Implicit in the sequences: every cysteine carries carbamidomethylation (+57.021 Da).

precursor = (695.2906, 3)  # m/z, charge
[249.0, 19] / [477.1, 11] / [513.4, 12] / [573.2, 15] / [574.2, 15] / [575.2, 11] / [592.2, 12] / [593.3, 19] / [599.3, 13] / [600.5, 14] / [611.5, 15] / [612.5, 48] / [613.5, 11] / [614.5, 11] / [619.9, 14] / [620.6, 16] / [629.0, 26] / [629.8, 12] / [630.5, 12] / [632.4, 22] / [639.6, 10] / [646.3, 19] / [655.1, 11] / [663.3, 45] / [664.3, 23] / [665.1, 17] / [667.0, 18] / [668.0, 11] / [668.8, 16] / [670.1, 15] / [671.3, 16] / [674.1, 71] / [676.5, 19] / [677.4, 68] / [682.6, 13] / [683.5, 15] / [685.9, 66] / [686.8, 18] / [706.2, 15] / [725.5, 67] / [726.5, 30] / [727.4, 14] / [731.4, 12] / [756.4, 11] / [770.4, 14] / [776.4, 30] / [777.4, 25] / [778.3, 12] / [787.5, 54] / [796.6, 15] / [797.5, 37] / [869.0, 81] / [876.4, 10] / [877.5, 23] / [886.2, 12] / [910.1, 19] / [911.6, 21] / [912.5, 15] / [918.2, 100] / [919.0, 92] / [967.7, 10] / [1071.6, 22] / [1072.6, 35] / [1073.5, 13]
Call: TM(ox)VYYFVDASHCNEGM(ox)K (0.90)
Molecular formula: C89H130N22O30S3; Theoretical neutral mass: 2082.8485 Da; Precursor mass error: +0.7 ppm; Share of listed intensity explained: 23%; Backbone bonds with an ion: 5 of 16; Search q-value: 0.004; From protein: Phytocyanin domain-containing protein (KP509_25G003500, A0A8T2RQ90); Position in protein: 120-136; Species: Ceratopteris richardii; Order taken from the database: T1-M2, V7-K17
Ion assignments:
[249.0, 19] = b2 / [477.1, 11] = n/a / [513.4, 12] = n/a / [573.2, 15] = n/a / [574.2, 15] = n/a / [575.2, 11] = n/a / [592.2, 12] = n/a / [593.3, 19] = n/a / [599.3, 13] = n/a / [600.5, 14] = n/a / [611.5, 15] = n/a / [612.5, 48] = n/a / [613.5, 11] = n/a / [614.5, 11] = n/a / [619.9, 14] = n/a / [620.6, 16] = n/a / [629.0, 26] = n/a / [629.8, 12] = n/a / [630.5, 12] = n/a / [632.4, 22] = y11(2+) / [639.6, 10] = n/a / [646.3, 19] = n/a / [655.1, 11] = n/a / [663.3, 45] = n/a / [664.3, 23] = n/a / [665.1, 17] = n/a / [667.0, 18] = n/a / [668.0, 11] = n/a / [668.8, 16] = n/a / [670.1, 15] = n/a / [671.3, 16] = n/a / [674.1, 71] = b5 / [676.5, 19] = n/a / [677.4, 68] = n/a / [682.6, 13] = n/a / [683.5, 15] = n/a / [685.9, 66] = n/a / [686.8, 18] = n/a / [706.2, 15] = y12(2+) / [725.5, 67] = n/a / [726.5, 30] = n/a / [727.4, 14] = n/a / [731.4, 12] = n/a / [756.4, 11] = n/a / [770.4, 14] = n/a / [776.4, 30] = n/a / [777.4, 25] = n/a / [778.3, 12] = n/a / [787.5, 54] = y13(2+) / [796.6, 15] = n/a / [797.5, 37] = n/a / [869.0, 81] = y14(2+) / [876.4, 10] = n/a / [877.5, 23] = n/a / [886.2, 12] = n/a / [910.1, 19] = n/a / [911.6, 21] = n/a / [912.5, 15] = n/a / [918.2, 100] = y15(2+) / [919.0, 92] = n/a / [967.7, 10] = n/a / [1071.6, 22] = n/a / [1072.6, 35] = n/a / [1073.5, 13] = n/a

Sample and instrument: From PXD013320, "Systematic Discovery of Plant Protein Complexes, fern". The sample was taken from Ceratopteris richardii. Conditions of this sample: run type: fraction series; material: frond extract; extract: native extract, size exclusion chromatography. Protein cleavage by trypsin. Instrument for these spectra: Orbitrap Fusion. Fragment masses are of low resolution, good to about 0.5 m/z.